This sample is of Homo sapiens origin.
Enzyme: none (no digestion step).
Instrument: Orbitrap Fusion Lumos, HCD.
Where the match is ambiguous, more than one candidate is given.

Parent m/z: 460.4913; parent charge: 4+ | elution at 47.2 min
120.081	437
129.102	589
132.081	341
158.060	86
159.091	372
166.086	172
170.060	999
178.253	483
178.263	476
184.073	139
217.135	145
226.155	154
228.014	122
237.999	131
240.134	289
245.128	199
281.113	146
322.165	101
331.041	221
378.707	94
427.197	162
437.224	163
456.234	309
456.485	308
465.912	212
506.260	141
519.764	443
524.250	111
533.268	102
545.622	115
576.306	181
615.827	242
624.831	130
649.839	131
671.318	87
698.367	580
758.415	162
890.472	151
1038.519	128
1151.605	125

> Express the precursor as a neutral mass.
From (m/z − 1.00728) × 4 we get 1837.936 Da.

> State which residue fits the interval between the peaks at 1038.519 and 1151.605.
Gap 113.086: leucine or isoleucine (L/I), residue mass 113.084.

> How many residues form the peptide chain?
The peptide has 15 residues.

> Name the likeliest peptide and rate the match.
WEKPFISSRTTPKDF [99%]

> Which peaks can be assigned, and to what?
- 698.367: y12++
- 519.764: y9++
- 120.081: immonium F
- 159.091: immonium W
- 456.234: precursor-NH3++++
- 456.485: precursor-NH3++++ isotope
- 465.912: y12+++
- 576.306: y10++
- 166.086: y1
- 427.197: b3-NH3
- 281.113: y2
- 506.260: y4
- 649.839: y11++
- 1038.519: y9
- 1151.605: y10
- 524.250: b4-NH3
- 671.318: b5-NH3

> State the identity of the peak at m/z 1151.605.
The ion y10 accounts for m/z 1151.605: the last 10 residues (ISSRTTPKDF), charge 1+.

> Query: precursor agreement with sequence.
The theoretical value, m/z 460.4913, yields a relative error of -0.1 ppm.

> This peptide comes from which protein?
Kallistatin (SERPINA4, P29622), residues 219 to 233.